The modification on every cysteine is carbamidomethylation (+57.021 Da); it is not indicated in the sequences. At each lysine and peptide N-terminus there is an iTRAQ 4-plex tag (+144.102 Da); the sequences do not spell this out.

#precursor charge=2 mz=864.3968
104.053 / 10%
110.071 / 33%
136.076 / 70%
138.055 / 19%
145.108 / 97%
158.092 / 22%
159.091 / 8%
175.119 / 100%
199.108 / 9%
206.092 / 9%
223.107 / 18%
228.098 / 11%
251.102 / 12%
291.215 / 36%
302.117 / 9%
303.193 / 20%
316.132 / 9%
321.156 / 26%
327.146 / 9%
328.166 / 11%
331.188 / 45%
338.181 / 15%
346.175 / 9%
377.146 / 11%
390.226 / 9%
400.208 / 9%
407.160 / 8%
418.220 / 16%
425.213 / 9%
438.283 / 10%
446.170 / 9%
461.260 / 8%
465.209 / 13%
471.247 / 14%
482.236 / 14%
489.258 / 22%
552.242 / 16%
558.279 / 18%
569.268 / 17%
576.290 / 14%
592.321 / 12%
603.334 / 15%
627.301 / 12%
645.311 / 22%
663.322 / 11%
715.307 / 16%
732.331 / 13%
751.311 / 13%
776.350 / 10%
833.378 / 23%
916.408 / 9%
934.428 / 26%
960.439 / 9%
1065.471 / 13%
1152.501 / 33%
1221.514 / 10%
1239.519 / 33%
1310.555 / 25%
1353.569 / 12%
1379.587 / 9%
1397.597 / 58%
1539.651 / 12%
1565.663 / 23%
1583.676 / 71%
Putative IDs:
1. WSASSMTTYSGSYR | 99%
Modified residues: only the fixed ones
Molecular formula: C72[13C]3H110N19[15N]O25S
Bonds covered: 13 of 13
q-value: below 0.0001
Observed mass: 1726.779 Da
Annotated peaks:
M immonium	104.053
Y immonium	136.076
cleaved tag	145.108
y1-NH3	158.092
W immonium	159.091
y1	175.119
int(YS-CO)	223.107
int(YS)	251.102
a1	303.193
y2-NH3	321.156
b1	331.188
y2	338.181
int(ASSM)	377.146
a2	390.226
b2-H2O	400.208
int(SSMT)	407.160
b2	418.220
y3	425.213
a3	461.260
y4-NH3	465.209
b3-H2O	471.247
y4	482.236
b3	489.258
y5-NH3	552.242
b4-H2O	558.279
y5	569.268
b4	576.290
b5-H2O	645.311
b5	663.322
y6-NH3	715.307
y6	732.331
b6-H2O	776.350
y7	833.378
y8-H2O	916.408
y8	934.428
y9	1065.471
y10	1152.501
y11-H2O	1221.514
y11	1239.519
y12	1310.555
y13-H2O	1379.587
y13	1397.597

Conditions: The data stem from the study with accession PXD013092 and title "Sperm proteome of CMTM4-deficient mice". The sample was taken from Mus musculus. Sample details: material: sperm; itraq mix: Cmtm4 knockout and wild type. Digestion: trypsin. Note that the instrument was Q Exactive.